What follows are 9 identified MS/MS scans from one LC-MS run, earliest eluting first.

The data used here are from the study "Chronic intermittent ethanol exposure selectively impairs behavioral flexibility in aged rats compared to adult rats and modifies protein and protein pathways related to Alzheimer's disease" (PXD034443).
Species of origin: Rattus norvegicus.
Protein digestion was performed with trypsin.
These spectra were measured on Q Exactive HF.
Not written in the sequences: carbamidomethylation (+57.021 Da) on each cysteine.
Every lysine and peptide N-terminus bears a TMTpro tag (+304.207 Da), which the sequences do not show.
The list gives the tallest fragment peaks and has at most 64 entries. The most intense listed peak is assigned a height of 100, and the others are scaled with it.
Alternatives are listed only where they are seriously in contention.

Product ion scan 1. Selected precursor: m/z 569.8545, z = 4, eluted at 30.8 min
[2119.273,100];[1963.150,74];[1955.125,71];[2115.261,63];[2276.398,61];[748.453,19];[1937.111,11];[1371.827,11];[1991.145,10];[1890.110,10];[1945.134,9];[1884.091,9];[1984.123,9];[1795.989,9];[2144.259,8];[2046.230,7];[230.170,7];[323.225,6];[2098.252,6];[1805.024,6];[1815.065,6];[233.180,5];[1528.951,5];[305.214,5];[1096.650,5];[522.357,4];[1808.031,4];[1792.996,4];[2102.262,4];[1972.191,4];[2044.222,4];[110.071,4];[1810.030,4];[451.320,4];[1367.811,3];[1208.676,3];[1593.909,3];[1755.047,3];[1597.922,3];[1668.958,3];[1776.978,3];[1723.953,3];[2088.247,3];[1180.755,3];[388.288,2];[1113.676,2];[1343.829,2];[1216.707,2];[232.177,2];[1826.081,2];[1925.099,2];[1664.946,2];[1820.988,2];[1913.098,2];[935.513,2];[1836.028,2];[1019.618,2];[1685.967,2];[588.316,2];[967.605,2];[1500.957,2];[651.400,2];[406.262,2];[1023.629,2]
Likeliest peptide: TKEEKPEAK (0.90)
Annotation: 2276.398 p | 748.453 y4 | 1528.951 b5 | 305.214 whole tag | 1096.650 b4 | 522.357 y2 | 451.320 y1 | 1755.047 b7 | 1180.755 y5 | 1826.081 b8 | 967.605 b3 | 1500.957 a5 | 651.400 y3 | 406.262 b1

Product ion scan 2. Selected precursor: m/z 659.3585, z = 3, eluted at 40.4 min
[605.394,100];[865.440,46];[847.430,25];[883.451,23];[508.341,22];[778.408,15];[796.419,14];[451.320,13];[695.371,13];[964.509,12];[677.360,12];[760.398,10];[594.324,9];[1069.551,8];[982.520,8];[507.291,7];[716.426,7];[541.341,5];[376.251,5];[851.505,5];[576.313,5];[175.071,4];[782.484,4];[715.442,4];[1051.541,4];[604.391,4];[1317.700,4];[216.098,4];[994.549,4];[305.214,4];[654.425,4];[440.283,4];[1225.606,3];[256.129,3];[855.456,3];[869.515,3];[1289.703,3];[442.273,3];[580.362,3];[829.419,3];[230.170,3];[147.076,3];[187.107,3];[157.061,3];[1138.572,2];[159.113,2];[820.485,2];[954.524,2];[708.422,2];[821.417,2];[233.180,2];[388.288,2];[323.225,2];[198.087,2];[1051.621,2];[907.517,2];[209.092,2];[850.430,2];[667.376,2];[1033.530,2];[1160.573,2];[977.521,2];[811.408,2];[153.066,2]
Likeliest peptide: AMSTTSVSSSQPGK (0.99)
Annotation: 605.394 y3 | 865.440 b6-H2O | 883.451 b6 | 508.341 y2 | 778.408 b5-H2O | 796.419 b5 | 451.320 y1 | 695.371 b4 | 964.509 b7-H2O | 677.360 b4-H2O | 594.324 b3 | 1069.551 b8 | 982.520 b7 | 507.291 b2 | 716.426 y4-NH3 | 376.251 b1 | 576.313 b3-H2O | 175.071 SS internal | 715.442 y4-H2O | 1051.541 b8-H2O | 216.098 SQ internal | 994.549 y7 | 305.214 whole tag | 1225.606 b10-H2O | 855.456 a6 | 147.076 SS-CO internal | 187.107 SV internal | 157.061 SS-H2O internal | 1138.572 b9-H2O | 159.113 SV-CO internal | 820.485 y5 | 954.524 a7 | 198.087 SQ-H2O internal | 907.517 y6 | 667.376 a4 | 977.521 y7-NH3

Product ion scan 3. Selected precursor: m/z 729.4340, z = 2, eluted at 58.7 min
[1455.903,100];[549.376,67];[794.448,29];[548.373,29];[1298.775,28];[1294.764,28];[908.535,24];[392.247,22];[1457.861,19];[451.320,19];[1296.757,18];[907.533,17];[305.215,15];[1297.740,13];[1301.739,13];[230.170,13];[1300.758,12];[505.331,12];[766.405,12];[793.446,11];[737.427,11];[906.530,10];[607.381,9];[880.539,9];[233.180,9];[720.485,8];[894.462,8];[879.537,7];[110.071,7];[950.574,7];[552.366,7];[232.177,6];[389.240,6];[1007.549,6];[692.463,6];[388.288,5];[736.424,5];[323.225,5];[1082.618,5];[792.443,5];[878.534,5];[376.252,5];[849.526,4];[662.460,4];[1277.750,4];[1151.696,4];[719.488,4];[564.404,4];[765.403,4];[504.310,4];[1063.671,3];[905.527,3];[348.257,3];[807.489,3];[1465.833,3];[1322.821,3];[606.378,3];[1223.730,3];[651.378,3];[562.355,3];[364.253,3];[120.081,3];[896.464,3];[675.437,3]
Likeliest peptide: AGAFDQLK (0.90)
Annotation: 1457.861 p | 451.320 y1 | 305.215 whole tag | 766.405 b5 | 894.462 b6 | 1007.549 b7 | 692.463 y3 | 1082.618 y7 | 376.252 b1 | 564.404 y2 | 504.310 b3 | 348.257 a1 | 807.489 y4 | 651.378 b4 | 120.081 imm F | 675.437 y3-NH3

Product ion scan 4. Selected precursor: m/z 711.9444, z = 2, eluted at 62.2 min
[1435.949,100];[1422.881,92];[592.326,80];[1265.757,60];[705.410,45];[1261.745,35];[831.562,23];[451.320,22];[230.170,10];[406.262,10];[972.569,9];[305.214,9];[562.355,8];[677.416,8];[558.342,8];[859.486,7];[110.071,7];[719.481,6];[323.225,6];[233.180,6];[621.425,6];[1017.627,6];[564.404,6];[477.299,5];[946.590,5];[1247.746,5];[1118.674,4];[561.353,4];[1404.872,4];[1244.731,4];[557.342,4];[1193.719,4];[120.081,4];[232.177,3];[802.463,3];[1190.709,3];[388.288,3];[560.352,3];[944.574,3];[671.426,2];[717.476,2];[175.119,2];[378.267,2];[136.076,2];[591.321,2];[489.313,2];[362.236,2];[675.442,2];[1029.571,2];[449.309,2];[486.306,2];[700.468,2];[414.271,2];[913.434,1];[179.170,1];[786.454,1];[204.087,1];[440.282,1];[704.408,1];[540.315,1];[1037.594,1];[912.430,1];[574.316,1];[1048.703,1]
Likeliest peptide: TADIPGLK (0.99)
Annotation: 1422.881 p | 592.326 b3 | 705.410 b4 | 831.562 y5 | 451.320 y1 | 406.262 b1 | 972.569 b7 | 305.214 whole tag | 677.416 a4 | 859.486 b6 | 621.425 y3 | 1017.627 y7 | 564.404 y2 | 477.299 b2 | 946.590 y6 | 802.463 b5 | 944.574 a7 | 378.267 a1 | 449.309 a2 | 700.468 y4-H2O | 574.316 b3-H2O

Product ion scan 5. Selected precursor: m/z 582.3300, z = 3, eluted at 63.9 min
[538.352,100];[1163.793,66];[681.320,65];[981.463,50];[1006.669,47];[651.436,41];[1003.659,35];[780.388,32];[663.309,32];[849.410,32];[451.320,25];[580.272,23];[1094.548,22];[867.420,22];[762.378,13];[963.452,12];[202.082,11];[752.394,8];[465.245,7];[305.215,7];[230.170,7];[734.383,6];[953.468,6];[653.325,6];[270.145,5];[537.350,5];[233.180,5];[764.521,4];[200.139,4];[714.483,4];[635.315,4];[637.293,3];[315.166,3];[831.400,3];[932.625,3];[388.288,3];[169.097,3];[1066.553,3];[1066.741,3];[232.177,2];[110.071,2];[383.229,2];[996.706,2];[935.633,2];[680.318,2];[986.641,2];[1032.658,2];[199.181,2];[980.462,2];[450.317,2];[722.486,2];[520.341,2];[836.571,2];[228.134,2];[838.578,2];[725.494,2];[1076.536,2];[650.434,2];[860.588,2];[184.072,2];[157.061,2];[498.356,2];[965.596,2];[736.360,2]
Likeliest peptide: CDTVSNLISK (0.99)
Annotation: 538.352 y2 | 681.320 b3 | 981.463 b6 | 651.436 y3 | 780.388 b4 | 663.309 b3-H2O | 849.410 b5-H2O | 451.320 y1 | 580.272 b2 | 1094.548 b7 | 867.420 b5 | 762.378 b4-H2O | 963.452 b6-H2O | 202.082 SN internal | 752.394 a4 | 465.245 b1 | 305.215 whole tag | 953.468 a6 | 653.325 a3 | 764.521 y4 | 200.139 NL-CO internal | 315.166 SNL internal | 1066.553 a7 | 520.341 y2-H2O | 228.134 NL internal | 1076.536 b7-H2O | 184.072 SN-H2O internal | 965.596 y6

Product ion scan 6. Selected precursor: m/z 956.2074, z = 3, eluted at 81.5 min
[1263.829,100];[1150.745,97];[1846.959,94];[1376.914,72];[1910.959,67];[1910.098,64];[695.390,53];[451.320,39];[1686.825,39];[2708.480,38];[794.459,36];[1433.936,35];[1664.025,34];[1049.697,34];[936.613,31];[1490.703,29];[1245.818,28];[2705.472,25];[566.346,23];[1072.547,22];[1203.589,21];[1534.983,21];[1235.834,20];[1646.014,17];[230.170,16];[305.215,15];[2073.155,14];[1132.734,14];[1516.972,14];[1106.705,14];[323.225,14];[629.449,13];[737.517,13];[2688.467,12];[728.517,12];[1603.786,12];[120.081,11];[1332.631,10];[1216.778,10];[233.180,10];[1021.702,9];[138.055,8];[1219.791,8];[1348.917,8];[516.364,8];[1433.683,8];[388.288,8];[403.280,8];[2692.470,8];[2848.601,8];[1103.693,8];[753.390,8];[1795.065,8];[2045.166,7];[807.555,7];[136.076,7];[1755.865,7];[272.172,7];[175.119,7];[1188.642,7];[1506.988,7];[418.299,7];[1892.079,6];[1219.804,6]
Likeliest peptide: KAQLTLLGTEMDYVEDK (0.99)
Annotation: 1263.829 b6 | 1150.745 b5 | 1376.914 b7 | 1910.098 b12 | 695.390 y3 | 451.320 y1 | 794.459 y4 | 1433.936 b8 | 1664.025 b10 | 1049.697 b4 | 936.613 b3 | 1490.703 y10 | 1245.818 b6-H2O | 566.346 y2 | 1072.547 y6 | 1203.589 y7 | 1534.983 b9 | 1235.834 a6 | 1646.014 b10-H2O | 305.215 whole tag | 2073.155 b13 | 1132.734 b5-H2O | 1516.972 b9-H2O | 737.517 b1 | 1603.786 y11 | 1332.631 y8 | 1021.702 a4 | 1348.917 a7 | 1433.683 y9 | 1795.065 b11 | 2045.166 a13 | 136.076 imm Y | 1506.988 a9 | 1892.079 b12-H2O

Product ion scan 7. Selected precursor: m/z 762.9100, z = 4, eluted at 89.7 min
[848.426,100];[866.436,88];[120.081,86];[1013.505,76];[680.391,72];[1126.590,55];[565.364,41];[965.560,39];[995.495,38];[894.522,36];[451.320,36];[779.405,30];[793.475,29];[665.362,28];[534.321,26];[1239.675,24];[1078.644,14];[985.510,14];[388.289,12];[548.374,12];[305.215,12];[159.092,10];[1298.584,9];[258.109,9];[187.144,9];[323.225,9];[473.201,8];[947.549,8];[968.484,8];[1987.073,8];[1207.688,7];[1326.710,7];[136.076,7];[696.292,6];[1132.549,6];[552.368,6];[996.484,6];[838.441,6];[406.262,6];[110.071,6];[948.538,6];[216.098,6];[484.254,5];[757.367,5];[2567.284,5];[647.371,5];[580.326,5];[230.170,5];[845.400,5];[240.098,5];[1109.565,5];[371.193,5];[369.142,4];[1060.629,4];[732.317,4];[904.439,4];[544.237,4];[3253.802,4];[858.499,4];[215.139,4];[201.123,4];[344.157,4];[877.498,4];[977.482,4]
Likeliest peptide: TQMNSFLLSTASQQEIATLDNK (0.99)
Annotation: 848.426 b5-H2O | 866.436 b5 | 120.081 imm F | 1013.505 b6 | 680.391 y3 | 1126.590 b7 | 565.364 y2 | 965.560 y6 | 995.495 b6-H2O | 894.522 y5 | 451.320 y1 | 779.405 b4 | 793.475 y4 | 665.362 b3 | 534.321 b2 | 1239.675 b8 | 1078.644 y7 | 985.510 a6 | 305.215 whole tag | 258.109 QE internal | 187.144 TL-CO internal | 473.201 SQQE internal | 947.549 y6-H2O | 1207.688 y8 | 1326.710 b9 | 996.484 b6-NH3 | 838.441 a5 | 406.262 b1 | 948.538 y6-NH3 | 216.098 SQ internal | 240.098 QE-H2O internal | 1109.565 b7-NH3 | 371.193 QEI internal | 1060.629 y7-H2O | 215.139 TL internal | 201.123 LS internal | 344.157 SQQ internal | 877.498 y5-NH3

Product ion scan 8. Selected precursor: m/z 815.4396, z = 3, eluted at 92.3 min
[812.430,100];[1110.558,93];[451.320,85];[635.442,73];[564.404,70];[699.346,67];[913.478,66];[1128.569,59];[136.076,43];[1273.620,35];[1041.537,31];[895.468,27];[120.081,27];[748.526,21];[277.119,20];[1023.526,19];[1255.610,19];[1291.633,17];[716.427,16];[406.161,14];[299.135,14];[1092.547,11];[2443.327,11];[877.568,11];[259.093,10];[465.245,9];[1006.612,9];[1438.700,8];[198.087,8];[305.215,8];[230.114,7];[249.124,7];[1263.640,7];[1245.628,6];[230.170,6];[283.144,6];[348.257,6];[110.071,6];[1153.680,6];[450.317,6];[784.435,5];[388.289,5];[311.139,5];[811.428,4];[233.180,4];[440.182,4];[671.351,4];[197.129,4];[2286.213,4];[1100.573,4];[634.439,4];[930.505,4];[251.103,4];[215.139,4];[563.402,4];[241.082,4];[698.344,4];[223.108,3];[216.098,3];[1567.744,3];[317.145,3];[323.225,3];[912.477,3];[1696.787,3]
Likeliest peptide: CYALTQSYFEEIALK (0.99)
Annotation: 812.430 b4 | 1110.558 b7-H2O | 451.320 y1 | 635.442 y3 | 564.404 y2 | 699.346 b3 | 913.478 b5 | 1128.569 b7 | 136.076 imm Y | 1273.620 b8-H2O | 1041.537 b6 | 895.468 b5-H2O | 120.081 imm F | 748.526 y4 | 277.119 FE internal | 1023.526 b6-H2O | 1291.633 b8 | 406.161 FEE internal | 299.135 TQS-H2O internal | 877.568 y5 | 259.093 EE internal | 465.245 b1 | 1006.612 y6 | 1438.700 b9 | 198.087 QS-H2O internal | 305.215 whole tag | 230.114 TQ internal | 249.124 FE-CO internal | 1263.640 a8 | 283.144 YF-CO internal | 1153.680 y7 | 784.435 a4 | 311.139 YF internal | 440.182 YFE internal | 671.351 a3 | 197.129 LT-H2O internal | 1100.573 a7 | 251.103 SY internal | 215.139 LT internal | 241.082 EE-H2O internal | 223.108 SY-CO internal | 216.098 QS internal | 1567.744 b10 | 317.145 TQS internal | 1696.787 b11

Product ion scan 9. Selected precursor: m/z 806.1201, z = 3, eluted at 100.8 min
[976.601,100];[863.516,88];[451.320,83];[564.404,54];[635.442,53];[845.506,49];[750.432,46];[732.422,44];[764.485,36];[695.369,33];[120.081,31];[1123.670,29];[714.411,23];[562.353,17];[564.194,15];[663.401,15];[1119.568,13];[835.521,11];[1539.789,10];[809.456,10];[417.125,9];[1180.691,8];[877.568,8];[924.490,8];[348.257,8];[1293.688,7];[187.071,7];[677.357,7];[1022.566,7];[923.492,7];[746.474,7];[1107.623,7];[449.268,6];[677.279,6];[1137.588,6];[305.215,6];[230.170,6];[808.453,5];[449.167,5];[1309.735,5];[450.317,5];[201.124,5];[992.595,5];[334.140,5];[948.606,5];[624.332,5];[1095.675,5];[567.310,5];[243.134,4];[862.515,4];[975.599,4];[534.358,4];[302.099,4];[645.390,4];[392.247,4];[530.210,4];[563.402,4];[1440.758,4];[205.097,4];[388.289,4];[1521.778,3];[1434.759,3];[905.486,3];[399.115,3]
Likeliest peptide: SGITSLLFGEDDLEALK (0.99)
Annotation: 976.601 b7 | 863.516 b6 | 451.320 y1 | 564.404 y2 | 635.442 y3 | 845.506 b6-H2O | 750.432 b5 | 732.422 b5-H2O | 764.485 y4 | 120.081 imm F | 1123.670 b8 | 562.353 b3 | 663.401 b4 | 835.521 a6 | 1539.789 b12 | 417.125 GEDD internal | 1180.691 b9 | 877.568 y5 | 1293.688 y9 | 187.071 GE internal | 746.474 y4-H2O | 1107.623 y7 | 449.268 b2 | 305.215 whole tag | 449.167 FGED internal | 1309.735 b10 | 201.124 SL internal | 992.595 y6 | 334.140 FGE internal | 948.606 a7 | 1095.675 a8 | 243.134 LE internal | 534.358 a3 | 302.099 GED internal | 645.390 b4-H2O | 392.247 b1 | 1440.758 y10 | 205.097 FG internal | 1521.778 b12-H2O